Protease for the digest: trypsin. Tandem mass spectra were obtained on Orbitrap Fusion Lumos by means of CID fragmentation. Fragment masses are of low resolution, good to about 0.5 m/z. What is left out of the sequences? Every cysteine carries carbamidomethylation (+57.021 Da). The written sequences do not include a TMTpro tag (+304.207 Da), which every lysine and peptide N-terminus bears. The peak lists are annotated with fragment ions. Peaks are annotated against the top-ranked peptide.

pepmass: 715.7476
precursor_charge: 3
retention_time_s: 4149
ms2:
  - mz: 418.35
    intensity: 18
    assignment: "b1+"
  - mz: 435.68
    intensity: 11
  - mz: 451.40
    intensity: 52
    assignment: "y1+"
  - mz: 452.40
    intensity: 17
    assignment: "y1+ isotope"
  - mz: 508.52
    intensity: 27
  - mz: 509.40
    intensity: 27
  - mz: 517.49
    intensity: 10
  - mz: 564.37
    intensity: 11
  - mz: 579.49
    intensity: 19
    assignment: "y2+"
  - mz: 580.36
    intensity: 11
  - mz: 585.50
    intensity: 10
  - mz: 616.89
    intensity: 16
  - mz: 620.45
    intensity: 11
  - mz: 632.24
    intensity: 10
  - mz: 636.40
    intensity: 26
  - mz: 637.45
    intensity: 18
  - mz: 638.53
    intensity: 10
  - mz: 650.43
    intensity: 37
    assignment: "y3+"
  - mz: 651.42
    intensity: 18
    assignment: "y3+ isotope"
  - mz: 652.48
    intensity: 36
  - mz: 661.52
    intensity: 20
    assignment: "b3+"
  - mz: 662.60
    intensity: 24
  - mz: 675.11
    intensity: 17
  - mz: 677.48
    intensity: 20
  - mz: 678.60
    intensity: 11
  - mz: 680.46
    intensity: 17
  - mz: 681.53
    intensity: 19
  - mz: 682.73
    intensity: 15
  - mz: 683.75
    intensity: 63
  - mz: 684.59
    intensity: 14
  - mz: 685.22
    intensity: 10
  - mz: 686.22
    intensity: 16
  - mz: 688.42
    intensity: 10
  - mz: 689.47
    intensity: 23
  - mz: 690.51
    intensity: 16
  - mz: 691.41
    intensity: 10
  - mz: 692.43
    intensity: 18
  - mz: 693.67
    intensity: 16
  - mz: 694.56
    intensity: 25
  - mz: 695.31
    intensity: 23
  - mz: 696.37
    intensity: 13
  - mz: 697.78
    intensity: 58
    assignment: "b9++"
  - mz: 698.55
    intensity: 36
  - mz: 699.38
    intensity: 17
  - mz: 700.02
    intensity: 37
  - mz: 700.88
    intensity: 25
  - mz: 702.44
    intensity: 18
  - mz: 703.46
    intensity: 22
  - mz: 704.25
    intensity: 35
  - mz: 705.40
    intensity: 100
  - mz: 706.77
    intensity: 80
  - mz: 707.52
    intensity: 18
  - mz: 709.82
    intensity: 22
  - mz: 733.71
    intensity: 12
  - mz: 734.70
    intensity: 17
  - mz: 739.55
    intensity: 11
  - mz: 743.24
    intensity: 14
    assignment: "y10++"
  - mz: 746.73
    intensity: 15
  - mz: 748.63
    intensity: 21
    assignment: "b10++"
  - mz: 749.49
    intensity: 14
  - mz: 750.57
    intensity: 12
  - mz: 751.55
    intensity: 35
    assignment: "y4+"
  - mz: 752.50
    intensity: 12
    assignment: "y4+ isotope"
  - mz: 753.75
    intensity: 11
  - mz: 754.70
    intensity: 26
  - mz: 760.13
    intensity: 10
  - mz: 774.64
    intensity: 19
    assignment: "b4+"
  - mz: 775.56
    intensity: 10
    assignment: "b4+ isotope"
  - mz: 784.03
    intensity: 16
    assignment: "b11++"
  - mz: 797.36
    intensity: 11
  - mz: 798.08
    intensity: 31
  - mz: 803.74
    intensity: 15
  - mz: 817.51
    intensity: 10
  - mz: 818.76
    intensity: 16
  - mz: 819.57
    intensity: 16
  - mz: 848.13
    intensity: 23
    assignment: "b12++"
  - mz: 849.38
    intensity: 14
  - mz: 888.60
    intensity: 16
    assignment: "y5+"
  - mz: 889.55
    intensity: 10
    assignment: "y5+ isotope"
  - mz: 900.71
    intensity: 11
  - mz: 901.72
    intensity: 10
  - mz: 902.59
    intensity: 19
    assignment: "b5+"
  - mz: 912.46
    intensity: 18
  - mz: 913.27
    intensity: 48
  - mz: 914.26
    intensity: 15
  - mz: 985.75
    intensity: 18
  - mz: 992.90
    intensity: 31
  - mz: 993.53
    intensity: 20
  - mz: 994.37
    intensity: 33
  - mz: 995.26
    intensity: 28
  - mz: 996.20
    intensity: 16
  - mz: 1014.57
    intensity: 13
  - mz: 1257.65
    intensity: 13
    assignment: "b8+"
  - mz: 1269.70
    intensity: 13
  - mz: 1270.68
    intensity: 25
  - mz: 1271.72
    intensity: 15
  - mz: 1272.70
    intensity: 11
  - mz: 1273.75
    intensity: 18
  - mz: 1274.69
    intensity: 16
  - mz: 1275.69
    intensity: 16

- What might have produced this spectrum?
  LQDLQQQVHTAQK
How sure: near certain
Could also be: none

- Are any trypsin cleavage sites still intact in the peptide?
  Zero.

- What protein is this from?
  Protein-lysine N-methyltransferase SMYD4 (Smyd4, D4AEC7), residues 651 to 663.